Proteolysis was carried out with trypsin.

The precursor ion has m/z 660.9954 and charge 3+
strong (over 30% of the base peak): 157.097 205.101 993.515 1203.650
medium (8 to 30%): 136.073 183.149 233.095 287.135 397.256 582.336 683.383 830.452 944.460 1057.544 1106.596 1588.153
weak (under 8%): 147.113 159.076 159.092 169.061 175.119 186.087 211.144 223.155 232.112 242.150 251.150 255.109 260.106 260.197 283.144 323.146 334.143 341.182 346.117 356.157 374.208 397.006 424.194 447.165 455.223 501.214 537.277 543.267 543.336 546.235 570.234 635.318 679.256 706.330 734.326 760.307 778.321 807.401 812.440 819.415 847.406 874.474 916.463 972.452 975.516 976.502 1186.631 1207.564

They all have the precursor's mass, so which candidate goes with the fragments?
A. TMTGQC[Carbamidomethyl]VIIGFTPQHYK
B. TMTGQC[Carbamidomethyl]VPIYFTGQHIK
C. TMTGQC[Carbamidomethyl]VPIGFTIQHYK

Chosen: B (TMTGQC[Carbamidomethyl]VPIYFTGQHIK). Matched b and y ions by option: 6 for A, 13 for B and 8 for C.

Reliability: near certain, 99%
Interpreted peaks:
ion	m/z
y1	147.113
y2	260.197
y3	397.256
y5	582.336
y6	683.383
y7	830.452
y8	993.515
y9	1106.596
y10	1203.650
b2	233.095
b3	334.143
b6	679.256
b7	778.321
y7-H2O	812.440
y10-NH3	1186.631
b5-H2O	501.214
b7-H2O	760.307
a2	205.101
TG internal	159.076
PI-CO internal	183.149
GQ internal	186.087
PI internal	211.144
HI-CO internal	223.155
C[Carbamidomethyl]V-CO internal	232.112
HI internal	251.150
C[Carbamidomethyl]V internal	260.106
TGQ internal	287.135
GQH internal	323.146
GQC[Carbamidomethyl] internal	346.117
PIY internal	374.208
TGQH internal	424.194
TGQC[Carbamidomethyl] internal	447.165
Imm-Y	136.073